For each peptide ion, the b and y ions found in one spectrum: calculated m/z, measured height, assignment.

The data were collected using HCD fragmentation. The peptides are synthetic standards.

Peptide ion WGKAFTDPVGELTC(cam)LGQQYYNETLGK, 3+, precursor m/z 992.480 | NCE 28
147.11 25 y1
204.13 53 y2
317.22 31 y3
418.27 36 y4
443.24 18 b4
452.22 12 b8++
494.24 11 y8++
547.31 18 y5
590.31 28 b5
594.79 27 b11++
651.33 13 b12++
661.35 51 y6
691.36 16 b6
701.85 11 b13++
806.38 59 b7
824.41 72 y7
987.47 100 y17++
987.48 100 y8
1002.50 32 b9
1059.53 13 b10
1076.51 19 b19++
1115.54 63 y9
1188.57 35 b11
1243.60 28 y10
1300.62 90 y11
1302.62 62 y23++
1402.70 22 b13
1413.70 22 y12
1573.73 17 y13
1674.78 11 y14
1675.81 18 b15

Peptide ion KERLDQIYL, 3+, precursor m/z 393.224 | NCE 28
132.10 100 y1
295.17 7 y2
321.68 6 b5++
385.71 31 b6++
442.25 29 b7++
523.79 3 b8++
527.33 1 b4
642.36 10 b5
770.42 37 b6
883.50 13 b7

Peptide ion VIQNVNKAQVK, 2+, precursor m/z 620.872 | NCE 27
147.11 18 y1
213.16 26 b2
246.18 16 y2
341.22 17 b3
374.24 5 y3
445.28 12 y4
450.77 5 y8++
455.26 12 b4
498.29 8 b9++
514.80 100 y9++
547.82 2 b10++
554.33 13 b5
571.34 51 y10++
573.37 6 y5
668.37 3 b6
687.41 34 y6
786.48 16 y7
796.47 2 b7
867.50 7 b8
900.53 51 y8
995.56 20 b9
1028.58 52 y9
1094.63 16 b10
1141.67 1 y10

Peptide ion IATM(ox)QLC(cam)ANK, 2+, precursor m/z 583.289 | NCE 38
147.11 61 y1
185.13 68 b2
261.16 35 y2
332.19 35 y3
492.22 100 y4
605.31 84 y5
733.37 53 y6
880.40 37 y7
981.45 33 y8
1052.49 34 y9

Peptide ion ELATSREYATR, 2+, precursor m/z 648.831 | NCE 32
175.12 80 y1
243.13 39 b2
347.20 20 y3
492.25 9 y8++
502.25 100 b5
510.27 26 y4
584.31 86 y10++
639.31 43 y5
950.46 9 b8
1021.49 15 b9
1122.54 33 b10

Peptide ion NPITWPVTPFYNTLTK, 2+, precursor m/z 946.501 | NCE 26
212.10 7 b2
248.16 5 y2
325.19 31 b3
426.23 28 b4
612.31 6 b5
733.89 4 y12++
983.52 14 y8
1084.57 8 y9
1183.64 7 y10
1280.69 100 y11
1466.77 22 y12
1567.82 22 y13

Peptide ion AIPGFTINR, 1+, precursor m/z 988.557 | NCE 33
175.12 100 y1
289.16 29 y2
402.25 18 y3
486.27 20 b5
503.29 12 y4
587.32 16 b6
650.36 9 y5
804.44 89 y7

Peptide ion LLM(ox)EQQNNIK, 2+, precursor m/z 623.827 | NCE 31
147.11 36 y1
227.18 49 b2
260.20 23 y2
374.21 12 b3
488.28 24 y4
503.25 7 b4
510.74 44 y8++
567.28 31 y9++
616.34 28 y5
631.31 4 b5
744.40 34 y6
873.44 77 y7
987.46 8 b8
1020.48 100 y8
1100.54 7 b9
1133.56 8 y9

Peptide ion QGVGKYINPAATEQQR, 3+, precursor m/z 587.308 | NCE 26
175.12 3 y1
186.09 3 b2
285.16 6 b3
303.18 4 y2
331.17 4 y5++
342.18 1 b4
366.69 1 y6++
373.71 1 b7++
430.73 3 b8++
431.24 12 y3
450.73 53 y8++
479.26 10 b9++
507.75 6 y9++
514.78 8 b10++
550.30 5 b11++
560.28 16 y4
600.82 1 b12++
633.34 1 b6
661.33 50 y5
732.36 100 y6
738.38 13 y13++
746.42 5 b7
787.92 8 y14++
803.40 16 y7
816.43 7 y15++
860.46 10 b8
900.45 35 y8
1014.50 4 y9

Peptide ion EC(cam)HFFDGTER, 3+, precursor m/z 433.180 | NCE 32
175.12 42 y1
203.11 4 y3++
304.16 49 y2
405.21 27 y3
427.14 22 b3
462.23 100 y4
504.73 3 y8++
574.21 8 b4
577.26 54 y5
584.75 3 y9++
721.28 1 b5
724.33 11 y6
871.39 8 y7